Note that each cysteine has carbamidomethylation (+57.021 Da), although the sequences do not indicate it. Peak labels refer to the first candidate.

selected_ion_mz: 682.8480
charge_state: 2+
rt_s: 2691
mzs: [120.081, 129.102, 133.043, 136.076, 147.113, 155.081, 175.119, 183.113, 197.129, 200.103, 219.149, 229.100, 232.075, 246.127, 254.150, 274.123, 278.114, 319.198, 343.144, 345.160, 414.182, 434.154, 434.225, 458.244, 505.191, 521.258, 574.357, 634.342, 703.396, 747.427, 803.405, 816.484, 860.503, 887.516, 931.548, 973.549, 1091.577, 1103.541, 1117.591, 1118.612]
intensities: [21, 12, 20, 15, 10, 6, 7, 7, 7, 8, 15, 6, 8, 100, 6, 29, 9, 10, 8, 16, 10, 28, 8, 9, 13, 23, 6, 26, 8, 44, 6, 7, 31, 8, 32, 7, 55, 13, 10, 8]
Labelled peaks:
y1 +K	147.113
y3 +TA	319.198
y4 +D	434.225
y5 +S	521.258
y6 +L	634.342
y7 +L	747.427
y8 +I	860.503
y9 +A	931.548
y10 +C	1091.577
b2 +CL	274.123
b3 +C	434.154
b4 +A	505.191
y1-H2O	129.102
a1	133.043
a2	246.127
int. CA	232.075
int. LCA	345.160
int. LCAI	458.244
Candidates, best first: {"CLCAILLSDTAK": "99%"}
Modifications: only the fixed ones
Molecular formula: C57H101N15O19S2
Monoisotopic mass: 1363.6840 Da
Mass error: -1.8 ppm
Share of listed intensity explained: 70%
Bonds covered: 9 of 11
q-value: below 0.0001
Precursor neutral mass: 1363.681 Da
Order not shown by the fragments: C1-L2, T10-A11

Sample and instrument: This one is from Arabidopsis thaliana. The peptides result from digestion with trypsin. The fragmentation method was HCD, and the measurements were made on Orbitrap Fusion Lumos.